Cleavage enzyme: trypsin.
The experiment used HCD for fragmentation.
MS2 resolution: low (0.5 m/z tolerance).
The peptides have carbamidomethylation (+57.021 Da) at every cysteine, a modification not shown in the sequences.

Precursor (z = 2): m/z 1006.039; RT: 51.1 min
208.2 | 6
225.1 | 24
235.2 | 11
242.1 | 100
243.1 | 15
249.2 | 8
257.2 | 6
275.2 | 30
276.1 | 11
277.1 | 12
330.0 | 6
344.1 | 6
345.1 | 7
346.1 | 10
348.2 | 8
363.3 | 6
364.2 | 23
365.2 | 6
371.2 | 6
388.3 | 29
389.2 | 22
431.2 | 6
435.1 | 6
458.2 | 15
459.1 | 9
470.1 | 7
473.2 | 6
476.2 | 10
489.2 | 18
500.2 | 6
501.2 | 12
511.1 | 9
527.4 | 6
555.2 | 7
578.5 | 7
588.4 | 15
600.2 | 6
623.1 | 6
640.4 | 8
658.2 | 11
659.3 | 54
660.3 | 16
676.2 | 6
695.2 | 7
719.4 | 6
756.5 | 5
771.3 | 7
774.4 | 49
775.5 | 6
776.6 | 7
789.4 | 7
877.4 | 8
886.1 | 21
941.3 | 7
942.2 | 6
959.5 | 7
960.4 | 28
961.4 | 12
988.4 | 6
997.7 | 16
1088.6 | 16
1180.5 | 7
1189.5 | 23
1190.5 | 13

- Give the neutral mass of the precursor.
  2010.063 Da, obtained as 2 × (m/z − 1.00728).

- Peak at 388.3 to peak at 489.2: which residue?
  Measured gap 100.9 versus residue mass 101.0: a match to threonine (T).

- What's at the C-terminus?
  K = lysine.

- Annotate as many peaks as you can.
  [(275.2, "y2 +KK"), (388.3, "y3 +I"), (489.2, "y4 +T"), (659.3, "y6 +GL"), (959.5, "y8 +WN"), (242.1, "b2 +LQ"), (389.2, "b3 +F"), (476.2, "b4 +S"), (257.2, "y2-H2O"), (756.5, "y7-NH3"), (225.1, "b2-NH3"), (458.2, "b4-H2O"), (660.3, "y6 isotope")]

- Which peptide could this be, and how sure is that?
  LQFSFEATQWNGLTIKK - 0.99

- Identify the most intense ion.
  The peak at m/z 242.1 is b2: the first 2 residues (LQ), charge 1+.

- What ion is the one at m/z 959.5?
  m/z 959.5 represents y8, namely the last 8 residues (WNGLTIKK), charge 1+.

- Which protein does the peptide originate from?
  Major biofilm matrix component (tasA, P54507), residues 224 to 240.